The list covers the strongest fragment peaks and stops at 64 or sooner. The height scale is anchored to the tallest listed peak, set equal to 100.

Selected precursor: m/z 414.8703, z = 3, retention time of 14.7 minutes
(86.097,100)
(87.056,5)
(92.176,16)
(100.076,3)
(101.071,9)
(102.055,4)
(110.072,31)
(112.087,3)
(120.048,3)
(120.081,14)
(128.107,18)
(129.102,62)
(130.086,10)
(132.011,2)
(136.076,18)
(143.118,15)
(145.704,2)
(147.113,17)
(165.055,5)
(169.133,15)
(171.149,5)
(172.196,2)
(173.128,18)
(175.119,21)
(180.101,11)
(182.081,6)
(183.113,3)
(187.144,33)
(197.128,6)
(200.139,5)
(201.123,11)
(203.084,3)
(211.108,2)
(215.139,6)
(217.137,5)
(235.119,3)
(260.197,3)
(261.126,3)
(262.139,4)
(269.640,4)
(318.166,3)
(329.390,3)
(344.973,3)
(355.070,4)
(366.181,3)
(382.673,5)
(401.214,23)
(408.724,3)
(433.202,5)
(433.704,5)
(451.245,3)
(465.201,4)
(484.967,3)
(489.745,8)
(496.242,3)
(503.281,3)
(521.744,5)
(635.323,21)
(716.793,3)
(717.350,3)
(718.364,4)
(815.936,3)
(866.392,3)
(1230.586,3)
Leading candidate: VTIM(+15.99)M(+15.99)PHPER
Match confidence: very strong
Could also be: none in contention
Modified residues: oxidation on M4 and oxidation on M5
Formula: C52H87N15O16S2
Precursor error: -0.5 ppm
Intensity explained: 44%
Bonds covered: 6 of 9
Protein match: Phosphoribosylformylglycinamidine synthase (purL, B6EH08)
Residues whose order the peaks leave open: V1-T2, P8-E9
Peak identities: 86.097 -> Imm-L/I, 110.072 -> Imm-H, 401.214 -> y3, 175.119 -> y1, 635.323 -> y5, 173.128 -> a2, 201.123 -> b2, 489.745 -> y8-CH4SO++, 433.704 -> y7-CH4SO++ 13C, 521.744 -> y8++, 433.202 -> y7-CH4SO++, 465.201 -> y7++, 102.055 -> Imm-E, 269.640 -> y4++, 718.364 -> y6-CH4SO, 318.166 -> y5++, 261.126 -> y4-NH3++, 112.087 -> Imm-R-NH3, 183.113 -> b2-H2O

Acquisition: The sample originates from Aliivibrio salmonicida LFI1238. The peptides result from digestion with trypsin. Instrument: Q Exactive; fragmentation: HCD.